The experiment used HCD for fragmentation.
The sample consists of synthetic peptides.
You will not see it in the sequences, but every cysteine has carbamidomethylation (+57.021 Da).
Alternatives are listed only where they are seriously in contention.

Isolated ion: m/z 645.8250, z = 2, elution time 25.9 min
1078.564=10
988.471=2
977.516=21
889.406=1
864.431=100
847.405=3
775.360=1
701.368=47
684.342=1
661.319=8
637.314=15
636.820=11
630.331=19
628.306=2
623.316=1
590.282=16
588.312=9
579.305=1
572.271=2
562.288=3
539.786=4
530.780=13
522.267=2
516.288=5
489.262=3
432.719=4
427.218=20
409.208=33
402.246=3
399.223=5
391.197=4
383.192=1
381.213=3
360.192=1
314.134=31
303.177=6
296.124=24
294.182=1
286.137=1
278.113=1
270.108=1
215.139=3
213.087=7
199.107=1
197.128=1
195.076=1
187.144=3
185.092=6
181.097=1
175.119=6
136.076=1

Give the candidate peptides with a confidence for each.
* DPTLYANNVQR (confidence 99%)

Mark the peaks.
mz,ion
175.119,y1+ +R
303.177,y2+ +Q
402.246,y3+ +V
516.288,y4+ +N
630.331,y5+ +N
701.368,y6+ +A
864.431,y7+ +Y
432.719,y7++
977.516,y8+ +L
489.262,y8++
1078.564,y9+ +T
539.786,y9++
588.312,y10++ +P
213.087,b2+ +DP
314.134,b3+ +T
427.218,b4+ +L
590.282,b5+ +Y
661.319,b6+ +A
775.360,b7+ +N
889.406,b8+ +N
988.471,b9+ +V
684.342,y6-NH3+
847.405,y7-NH3+
530.780,y9-H2O++
579.305,y10-H2O++
195.076,b2-H2O+
296.124,b3-H2O+
409.208,b4-H2O+
572.271,b5-H2O+
185.092,a2+
286.137,a3+
399.223,a4+
562.288,a5+
636.820,p-H2O++
637.314,p-NH3++
181.097,internal-PT-H2O
187.144,internal-TL-CO
197.128,internal-TL-H2O
199.107,internal-PT
215.139,internal-TL
136.076,imm Y

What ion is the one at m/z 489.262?
Peak at m/z 489.262, assigned y8++: the last 8 residues (LYANNVQR), charge 2+.

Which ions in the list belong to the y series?
y1, y2, y3, y4, y5, y6, y7, y8, y9 and y10.

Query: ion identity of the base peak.
At m/z 864.431: y7+, corresponding to the last 7 residues (YANNVQR), charge 1+.

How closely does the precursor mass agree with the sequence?
The deviation from the calculated m/z of 645.8255 is -0.7 ppm.